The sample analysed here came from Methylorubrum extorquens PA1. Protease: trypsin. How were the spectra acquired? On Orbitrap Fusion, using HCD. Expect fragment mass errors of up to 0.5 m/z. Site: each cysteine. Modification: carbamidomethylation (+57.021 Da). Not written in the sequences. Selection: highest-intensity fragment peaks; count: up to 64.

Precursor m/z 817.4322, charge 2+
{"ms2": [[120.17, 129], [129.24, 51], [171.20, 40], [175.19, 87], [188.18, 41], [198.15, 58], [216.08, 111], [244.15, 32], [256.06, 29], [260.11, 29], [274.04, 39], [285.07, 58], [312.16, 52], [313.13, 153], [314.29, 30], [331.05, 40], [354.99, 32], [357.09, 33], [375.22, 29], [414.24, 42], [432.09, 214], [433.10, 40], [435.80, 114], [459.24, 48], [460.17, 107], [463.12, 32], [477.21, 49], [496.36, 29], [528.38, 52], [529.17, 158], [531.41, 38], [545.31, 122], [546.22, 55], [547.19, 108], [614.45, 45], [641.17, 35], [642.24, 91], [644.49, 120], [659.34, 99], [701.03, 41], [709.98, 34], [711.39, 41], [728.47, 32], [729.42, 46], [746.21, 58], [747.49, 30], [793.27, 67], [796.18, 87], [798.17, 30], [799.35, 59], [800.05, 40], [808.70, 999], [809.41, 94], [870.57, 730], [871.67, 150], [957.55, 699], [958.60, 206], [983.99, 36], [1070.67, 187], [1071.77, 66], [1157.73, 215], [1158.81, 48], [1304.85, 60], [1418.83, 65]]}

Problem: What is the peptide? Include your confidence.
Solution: QSGGFSLSPEVLGTVR
Conf.: confident, 99%
Other contenders: n/a

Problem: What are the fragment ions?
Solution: [(120.17, "imm F"), (175.19, "y1"), (188.18, "a2"), (198.15, "b2-H2O"), (216.08, "b2"), (256.06, "b3-NH3"), (312.16, "b4-H2O"), (313.13, "b4-NH3"), (375.22, "y3"), (414.24, "y4-H2O"), (435.80, "y8(2+)"), (459.24, "b5-H2O"), (460.17, "b5-NH3"), (477.21, "b5"), (528.38, "y5-NH3"), (545.31, "y5"), (547.19, "b6-NH3"), (644.49, "y6"), (659.34, "b7-H2O"), (709.98, "y14(2+)"), (747.49, "b8-NH3"), (808.70, "p-H2O(2+)"), (809.41, "p-NH3(2+)"), (870.57, "y8"), (871.67, "y8 iso1"), (957.55, "y9"), (958.60, "y9 iso1"), (1070.67, "y10"), (1071.77, "y10 iso1"), (1157.73, "y11"), (1158.81, "y11 iso1"), (1304.85, "y12"), (1418.83, "y14")]

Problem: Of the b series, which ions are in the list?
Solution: b2 and b5.

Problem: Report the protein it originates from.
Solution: Threonine synthase (BK022_13840, A0A1S1P8E9), residues 340 to 355; the same sequence is also encoded elsewhere (other genes: 2).

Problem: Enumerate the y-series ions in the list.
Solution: y1, y3, y5, y6, y8, y9, y10, y11, y12 and y14.